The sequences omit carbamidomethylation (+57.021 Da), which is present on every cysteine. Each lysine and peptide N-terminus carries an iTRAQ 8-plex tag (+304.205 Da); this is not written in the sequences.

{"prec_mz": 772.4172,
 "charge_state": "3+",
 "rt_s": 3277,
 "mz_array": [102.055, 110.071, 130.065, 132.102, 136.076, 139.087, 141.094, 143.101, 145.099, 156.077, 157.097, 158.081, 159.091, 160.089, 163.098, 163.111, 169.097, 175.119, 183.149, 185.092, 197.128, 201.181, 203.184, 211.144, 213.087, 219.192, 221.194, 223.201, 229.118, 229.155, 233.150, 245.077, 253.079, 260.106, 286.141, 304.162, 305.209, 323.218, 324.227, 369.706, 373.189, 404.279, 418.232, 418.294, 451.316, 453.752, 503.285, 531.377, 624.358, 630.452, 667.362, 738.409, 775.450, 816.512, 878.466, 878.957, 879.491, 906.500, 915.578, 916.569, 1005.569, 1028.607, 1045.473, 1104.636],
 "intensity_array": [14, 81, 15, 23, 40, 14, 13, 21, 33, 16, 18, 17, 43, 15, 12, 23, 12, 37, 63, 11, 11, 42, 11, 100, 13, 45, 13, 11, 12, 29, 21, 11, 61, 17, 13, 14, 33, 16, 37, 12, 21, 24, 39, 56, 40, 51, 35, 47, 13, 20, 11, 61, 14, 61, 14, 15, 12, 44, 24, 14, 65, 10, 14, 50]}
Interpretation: LIVADVVDESSGEHVVETL, 70%
Fragment ions: 132.102 y1, 233.150 y2, 418.294 b1, 531.377 b2, 630.452 b3, 816.512 b5, 915.578 b6, 878.466 b14 2+, 102.055 imm. E, 110.071 imm. H

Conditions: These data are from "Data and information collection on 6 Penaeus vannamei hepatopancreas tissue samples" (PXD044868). Sampled organism(s): Penaeus vannamei. Sample details: material: hepatopancreas; treatment: white spot syndrome virus infection; time: 12 h post infection. Enzymatic digestion was performed using trypsin. Spectra were acquired on Q Exactive HF.